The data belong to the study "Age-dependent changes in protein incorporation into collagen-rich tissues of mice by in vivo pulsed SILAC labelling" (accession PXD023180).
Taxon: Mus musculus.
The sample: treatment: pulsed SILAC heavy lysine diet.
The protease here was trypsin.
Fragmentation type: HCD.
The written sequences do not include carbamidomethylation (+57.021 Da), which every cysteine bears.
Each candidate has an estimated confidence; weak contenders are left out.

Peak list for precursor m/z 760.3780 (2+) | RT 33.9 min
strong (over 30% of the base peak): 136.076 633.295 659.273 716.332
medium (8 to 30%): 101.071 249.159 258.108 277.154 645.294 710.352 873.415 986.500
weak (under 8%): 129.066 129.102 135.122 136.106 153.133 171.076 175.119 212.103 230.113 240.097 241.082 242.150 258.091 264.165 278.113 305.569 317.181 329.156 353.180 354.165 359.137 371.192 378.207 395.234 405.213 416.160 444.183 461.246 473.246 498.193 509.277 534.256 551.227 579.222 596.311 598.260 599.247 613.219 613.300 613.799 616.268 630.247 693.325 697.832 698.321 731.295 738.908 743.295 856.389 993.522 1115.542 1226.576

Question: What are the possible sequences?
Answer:
1. YLQEIYNSNNQK[+6.0201] (prob. 99%)

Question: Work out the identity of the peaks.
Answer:
mz,ion
101.071,Imm-Q
135.122,y1-H2O+
136.076,Imm-Y
136.106,y1-NH3+
153.133,y1+
249.159,a2+
264.165,y2-NH3+
277.154,b2+
353.180,internal LQE-H2O
371.192,internal LQE
378.207,y3-NH3+
395.234,y3+
405.213,b3+
444.183,internal SNNQ
509.277,y4+
534.256,b4+
596.311,y5+
613.300,y10-H2O++
613.799,y10-H2O++ M+1
693.325,y6-NH3+
710.352,y6+
856.389,y7-NH3+
873.415,y7+
986.500,y8+
1115.542,y9+
1226.576,y10-NH3+

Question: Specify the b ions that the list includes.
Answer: b2, b3 and b4.

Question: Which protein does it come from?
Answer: Fibrinogen gamma chain (Fgg, Q8VCM7), residues 134 to 145.